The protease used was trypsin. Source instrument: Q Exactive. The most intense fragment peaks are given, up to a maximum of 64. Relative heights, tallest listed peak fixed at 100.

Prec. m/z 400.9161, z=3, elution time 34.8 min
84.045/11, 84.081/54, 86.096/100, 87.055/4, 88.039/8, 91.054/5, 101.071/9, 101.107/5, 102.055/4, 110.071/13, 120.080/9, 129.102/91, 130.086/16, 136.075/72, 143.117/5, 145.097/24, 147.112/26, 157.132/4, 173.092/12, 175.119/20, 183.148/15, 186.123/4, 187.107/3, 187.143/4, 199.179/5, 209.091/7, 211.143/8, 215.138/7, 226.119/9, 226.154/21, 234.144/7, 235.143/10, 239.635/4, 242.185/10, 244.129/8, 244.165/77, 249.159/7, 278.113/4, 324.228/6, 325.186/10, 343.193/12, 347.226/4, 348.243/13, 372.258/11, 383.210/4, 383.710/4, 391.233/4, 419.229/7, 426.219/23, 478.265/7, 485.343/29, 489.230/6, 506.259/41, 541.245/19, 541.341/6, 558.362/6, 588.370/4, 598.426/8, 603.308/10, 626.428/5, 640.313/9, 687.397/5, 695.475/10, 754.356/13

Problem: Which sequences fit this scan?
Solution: DKVYPILKPK
Probability correct: 99%

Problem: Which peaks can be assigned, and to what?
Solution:
147.11 → y1 +K
244.17 → y2 +P
372.26 → y3 +K
485.34 → y4 +L
598.43 → y5 +I
695.48 → y6 +P
348.24 → y6^2
244.13 → b2 +DK
343.19 → b3 +V
506.26 → b4 +Y
603.31 → b5 +P
129.10 → y1-H2O
130.09 → y1-NH3
226.15 → y2-H2O
226.12 → b2-H2O
325.19 → b3-H2O
489.23 → b4-NH3
88.04 → a1
478.27 → a4
183.15 → int PI-CO
211.14 → int PI
242.19 → int LK
324.23 → int PIL
391.23 → int KVY
84.08 → imm K-NH3
86.10 → imm L/I
101.11 → imm K
136.08 → imm Y

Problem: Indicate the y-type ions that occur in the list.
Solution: y1, y2, y3, y4, y5 and y6.

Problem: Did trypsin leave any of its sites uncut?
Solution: 1, after K2.